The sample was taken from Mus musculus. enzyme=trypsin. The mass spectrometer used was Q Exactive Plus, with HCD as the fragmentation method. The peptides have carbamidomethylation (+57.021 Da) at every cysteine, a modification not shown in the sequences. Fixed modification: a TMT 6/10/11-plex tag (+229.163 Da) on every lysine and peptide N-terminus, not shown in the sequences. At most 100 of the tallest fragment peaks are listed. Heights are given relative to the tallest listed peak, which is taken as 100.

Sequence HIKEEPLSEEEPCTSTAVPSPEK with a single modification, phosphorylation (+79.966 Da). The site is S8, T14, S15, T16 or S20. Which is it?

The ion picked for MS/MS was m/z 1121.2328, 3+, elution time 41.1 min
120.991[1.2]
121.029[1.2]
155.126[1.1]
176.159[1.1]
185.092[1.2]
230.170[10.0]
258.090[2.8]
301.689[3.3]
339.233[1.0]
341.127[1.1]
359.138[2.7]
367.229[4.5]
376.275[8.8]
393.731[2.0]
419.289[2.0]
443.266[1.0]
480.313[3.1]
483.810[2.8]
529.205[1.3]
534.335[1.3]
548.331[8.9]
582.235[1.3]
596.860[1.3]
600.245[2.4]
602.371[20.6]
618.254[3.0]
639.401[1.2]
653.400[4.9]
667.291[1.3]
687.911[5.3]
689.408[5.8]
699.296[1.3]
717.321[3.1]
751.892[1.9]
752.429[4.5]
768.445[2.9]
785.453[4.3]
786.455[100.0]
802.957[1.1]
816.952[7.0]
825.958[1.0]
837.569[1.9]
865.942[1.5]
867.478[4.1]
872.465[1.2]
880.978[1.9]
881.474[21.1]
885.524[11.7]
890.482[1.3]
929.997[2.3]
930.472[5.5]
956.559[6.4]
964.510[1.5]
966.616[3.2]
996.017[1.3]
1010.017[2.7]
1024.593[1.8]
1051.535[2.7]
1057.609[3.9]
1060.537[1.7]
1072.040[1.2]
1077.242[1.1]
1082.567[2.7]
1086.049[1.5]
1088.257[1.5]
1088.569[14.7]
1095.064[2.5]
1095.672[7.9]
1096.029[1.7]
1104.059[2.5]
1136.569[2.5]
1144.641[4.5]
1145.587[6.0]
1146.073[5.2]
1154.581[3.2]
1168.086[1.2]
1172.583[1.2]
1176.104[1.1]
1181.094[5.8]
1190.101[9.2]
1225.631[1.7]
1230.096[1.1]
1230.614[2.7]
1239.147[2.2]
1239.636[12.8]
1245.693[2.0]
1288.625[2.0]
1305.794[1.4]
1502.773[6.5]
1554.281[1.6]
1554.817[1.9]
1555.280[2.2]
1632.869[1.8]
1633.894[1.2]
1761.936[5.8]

When tested against b11++ at 930.472, y10 at 1245.693 and y12 at 1502.773, the placement at S8 holds and the placement at T14 does not. The fragment evidence, b11++ at 930.472, y9 at 1144.641 and y12 at 1502.773, agrees with S8 but not with S15. The ion evidence from b11++ at 930.472, y9 at 1144.641 and y12 at 1502.773 matches a modified S8 and not a modification on T16. The modification resides on S8; written in full, HIKEEPLS(+79.97)EEEPCTSTAVPSPEK.

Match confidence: 99%
Labelled peaks: y5 (786.455) | b11-H3PO4++ (881.474) | y3 (602.371) | p-H3PO4+++ (1088.569) | b18-H3PO4++ (1239.636) | y6 (885.524) | tag ion (230.170) | b17-H3PO4++ (1190.101) | b5++ (548.331) | y1 (376.275) | b10-H3PO4++ (816.952) | y12 (1502.773) | y7 (956.559) | b11-H3PO4 (1761.936) | y4 (689.408) | b11++ (930.472) | b8-H3PO4++ (687.911) | b7++ (653.400) | b9-H3PO4++ (752.429) | b1 (367.229) | y9 (1144.641) | y8 (1057.609) | y3++ (301.689) | b4 (966.616) | b16-H3PO4++ (1154.581) | b2 (480.313) | internal PCTSTA (618.254) | y5-H2O (768.445) | internal PC (258.090) | b4++ (483.810) | internal PCT (359.138) | b13-H3PO4++ (1010.017) | b15-H3PO4++ (1104.059) | b12-H3PO4++ (929.997) | y5++ (393.731) | y10 (1245.693) | b18++ (1288.625) | b3++ (419.289) | y12++ (751.892) | b3 (837.569) | b14-H3PO4++ (1060.537) | b10++ (865.942) | b7 (1305.794) | b6++ (596.860) | internal PS (185.092) | internal PCT-H2O (341.127) | a1 (339.233) | y6++ (443.266)